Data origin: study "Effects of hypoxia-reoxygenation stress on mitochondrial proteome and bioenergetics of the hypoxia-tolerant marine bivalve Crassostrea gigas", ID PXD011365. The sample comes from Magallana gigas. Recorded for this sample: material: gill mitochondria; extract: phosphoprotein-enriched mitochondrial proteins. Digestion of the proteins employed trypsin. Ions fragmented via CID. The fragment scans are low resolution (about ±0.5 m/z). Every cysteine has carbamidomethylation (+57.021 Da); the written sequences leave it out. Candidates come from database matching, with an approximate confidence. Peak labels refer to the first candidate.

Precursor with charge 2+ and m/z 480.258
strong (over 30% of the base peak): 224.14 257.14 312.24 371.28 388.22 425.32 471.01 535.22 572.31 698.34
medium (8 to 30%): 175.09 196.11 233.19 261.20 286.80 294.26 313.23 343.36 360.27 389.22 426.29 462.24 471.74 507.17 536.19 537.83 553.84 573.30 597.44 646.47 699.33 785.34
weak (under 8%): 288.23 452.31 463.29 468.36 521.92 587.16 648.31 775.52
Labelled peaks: 175.09 = y1 +R, 312.24 = y2 +H, 425.32 = y3 +I, 572.31 = y4 +F, 286.80 = y4(2+), 343.36 = y5(2+) +I, 388.22 = b3 +(-17.03)-QYI, 535.22 = b4 +F, 648.31 = b5 +I, 785.34 = b6 +H, 257.14 = b2-H2O, 360.27 = a3, 471.01 = parent-H2O(2+), 389.22 = b3 isotope, 426.29 = y3 isotope, 536.19 = b4 isotope, 573.30 = y4 isotope
Interpretation: (-17.03)-QYIFIHR 98%
Modifications: cyclisation to pyroglutamate on the N-terminus
Calculated mass: 958.5025 Da
Matched intensity: 64%
Residues whose order the peaks leave open: Q1-Y2